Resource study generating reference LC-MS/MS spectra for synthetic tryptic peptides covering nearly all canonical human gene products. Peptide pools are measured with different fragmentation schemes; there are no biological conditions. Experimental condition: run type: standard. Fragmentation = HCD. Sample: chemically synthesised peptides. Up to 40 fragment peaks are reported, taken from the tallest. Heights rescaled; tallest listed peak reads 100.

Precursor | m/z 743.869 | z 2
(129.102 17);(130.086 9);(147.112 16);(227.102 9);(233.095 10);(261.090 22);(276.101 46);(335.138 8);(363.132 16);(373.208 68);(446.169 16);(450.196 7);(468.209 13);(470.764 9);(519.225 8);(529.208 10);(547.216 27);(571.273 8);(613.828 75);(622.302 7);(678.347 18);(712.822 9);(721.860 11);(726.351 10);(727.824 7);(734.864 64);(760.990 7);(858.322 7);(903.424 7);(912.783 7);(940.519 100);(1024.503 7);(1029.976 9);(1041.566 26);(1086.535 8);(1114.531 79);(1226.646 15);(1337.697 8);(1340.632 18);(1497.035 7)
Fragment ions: 147.112: y1 | 373.208: y3 | 940.519: y9 | 470.764: y9++ | 1041.566: y10 | 1226.646: y12 | 613.828: y12++ | 678.347: y13++ | 261.090: b2 | 446.169: b4 | 547.216: b5 | 1114.531: b11 | 1340.632: b13 | 129.102: y1-H2O | 130.086: y1-NH3 | 529.208: b5-H2O | 233.095: a2 | 519.225: a5 | 1086.535: a11 | 734.864: precursor-H2O++ | 227.102: PE internal
Possible peptides:
1) MEGQTPGSRGLPEK, probability 90%
Modified residues: none
Molecular formula: C61H103N19O22S
Theoretical neutral mass: 1485.7246 Da
Backbone bonds with an ion: 6 of 13